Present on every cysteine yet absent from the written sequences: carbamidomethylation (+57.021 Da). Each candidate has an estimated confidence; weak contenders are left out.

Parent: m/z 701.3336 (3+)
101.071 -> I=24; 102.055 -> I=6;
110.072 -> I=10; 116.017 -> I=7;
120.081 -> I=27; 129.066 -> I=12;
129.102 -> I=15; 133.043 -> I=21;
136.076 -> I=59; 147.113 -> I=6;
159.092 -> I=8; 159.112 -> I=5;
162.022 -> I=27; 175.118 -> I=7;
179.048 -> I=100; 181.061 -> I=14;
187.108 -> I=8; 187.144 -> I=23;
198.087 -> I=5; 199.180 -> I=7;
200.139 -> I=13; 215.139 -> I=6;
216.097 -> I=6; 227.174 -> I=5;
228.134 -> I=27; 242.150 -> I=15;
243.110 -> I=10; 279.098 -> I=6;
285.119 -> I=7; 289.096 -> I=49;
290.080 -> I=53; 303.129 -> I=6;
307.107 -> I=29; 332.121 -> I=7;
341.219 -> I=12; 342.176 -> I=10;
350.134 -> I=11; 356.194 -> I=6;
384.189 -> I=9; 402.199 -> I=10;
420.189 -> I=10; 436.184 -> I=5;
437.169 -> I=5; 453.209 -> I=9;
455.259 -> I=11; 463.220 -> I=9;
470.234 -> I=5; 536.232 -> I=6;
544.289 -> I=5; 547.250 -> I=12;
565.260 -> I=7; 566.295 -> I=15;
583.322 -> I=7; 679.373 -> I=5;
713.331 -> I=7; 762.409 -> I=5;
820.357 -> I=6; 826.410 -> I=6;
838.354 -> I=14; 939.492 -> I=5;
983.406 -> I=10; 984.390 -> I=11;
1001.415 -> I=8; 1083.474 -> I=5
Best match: VSNTYGTDYVQNLNLLQC [0.90]
Modified residues: only the fixed ones
Elemental formula: C90H140N24O32S
Calculated mass: 2100.9786 Da
Error: +0.2 ppm
Explained intensity: 70%
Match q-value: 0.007
Observed mass: 2100.979 Da
Residues whose order the peaks leave open: V1-S2, N3-T4, G6-D8, V10-L15
Annotation: 101.071 imm(Q), 133.043 imm(C(cam)), 136.076 imm(Y), 159.112 a2, 179.048 y1, 187.108 b2, 198.087 internal-NT-H2O, 199.180 internal-LL-CO, 200.139 internal-VQ-CO, 216.097 internal-NT, 227.174 internal-LL, 228.134 internal-VQ, 242.150 internal-LQ, 243.110 internal-QN, 279.098 internal-DY, 285.119 internal-SNT-H2O, 289.096 y2-H2O, 290.080 y2-NH3, 303.129 internal-SNT, 307.107 y2, 341.219 internal-LNL, 342.176 internal-VQN, 356.194 internal-QNL, 384.189 b4-H2O, 402.199 b4, 420.189 y3, 436.184 internal-NTYG, 437.169 internal-YGTD, 455.259 internal-VQNL, 470.234 internal-QNLN, 547.250 b5-H2O, 565.260 b5, 820.357 b8-H2O, 838.354 b8, 983.406 b9-H2O, 984.390 b9-NH3, 1001.415 b9, 1083.474 b10-NH3

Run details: Species: Mus musculus. Conditions of this sample: genotype: wild type; material: heart; extract: integral membrane fraction (carbonate-extracted); time: adult. Peptides were generated by digestion with trypsin.